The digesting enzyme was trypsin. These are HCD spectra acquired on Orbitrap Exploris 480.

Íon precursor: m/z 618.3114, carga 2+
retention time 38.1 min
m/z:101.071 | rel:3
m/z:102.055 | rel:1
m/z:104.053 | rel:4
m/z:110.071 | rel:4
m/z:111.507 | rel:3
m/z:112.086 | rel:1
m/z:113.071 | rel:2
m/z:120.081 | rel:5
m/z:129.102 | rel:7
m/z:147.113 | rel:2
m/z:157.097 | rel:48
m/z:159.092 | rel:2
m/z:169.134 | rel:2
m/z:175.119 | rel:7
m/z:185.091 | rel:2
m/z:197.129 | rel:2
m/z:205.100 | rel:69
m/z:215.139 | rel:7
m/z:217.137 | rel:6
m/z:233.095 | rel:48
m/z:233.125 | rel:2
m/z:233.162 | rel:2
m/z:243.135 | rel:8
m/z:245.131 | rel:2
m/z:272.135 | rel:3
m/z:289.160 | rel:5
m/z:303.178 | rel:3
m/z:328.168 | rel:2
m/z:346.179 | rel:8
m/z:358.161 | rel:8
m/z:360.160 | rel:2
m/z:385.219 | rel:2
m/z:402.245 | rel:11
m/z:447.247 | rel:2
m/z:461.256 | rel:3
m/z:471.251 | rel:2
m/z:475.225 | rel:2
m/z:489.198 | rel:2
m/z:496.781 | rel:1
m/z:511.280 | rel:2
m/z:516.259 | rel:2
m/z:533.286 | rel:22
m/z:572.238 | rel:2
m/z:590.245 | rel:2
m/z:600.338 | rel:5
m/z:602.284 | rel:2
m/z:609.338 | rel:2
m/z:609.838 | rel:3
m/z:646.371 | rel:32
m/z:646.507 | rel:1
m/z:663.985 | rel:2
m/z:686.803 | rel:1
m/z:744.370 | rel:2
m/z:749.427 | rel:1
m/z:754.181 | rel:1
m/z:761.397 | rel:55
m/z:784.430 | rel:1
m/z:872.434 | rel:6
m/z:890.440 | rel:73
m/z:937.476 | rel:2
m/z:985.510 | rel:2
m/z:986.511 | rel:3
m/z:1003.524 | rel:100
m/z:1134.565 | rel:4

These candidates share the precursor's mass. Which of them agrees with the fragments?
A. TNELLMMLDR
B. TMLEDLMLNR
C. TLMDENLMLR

B, TMLEDLMLNR.

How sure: very strong, 99%
Peaks accounted for: y1 +R (175.119), y2 +N (289.160), y3 +L (402.245), y4 +M (533.286), y5 +L (646.371), y6 +D (761.397), y7 +E (890.440), y8 +L (1003.524), y9 +M (1134.565), b2 +TM (233.095), b3 +L (346.179), b4 +E (475.225), b5 +D (590.245), y2-NH3 (272.135), y3-NH3 (385.219), y4-NH3 (516.259), y6-NH3 (744.370), y7-H2O (872.434), y8-H2O (985.510), b3-H2O (328.168), b5-H2O (572.238), a2 (205.100), internal LE-CO (215.139), internal ML-CO (217.137), internal LE (243.135), internal ML (245.131), internal LED (358.161), internal DLM (360.160), internal MLED (489.198), immonium E (102.055), immonium M (104.053), immonium R-NH3 (112.086)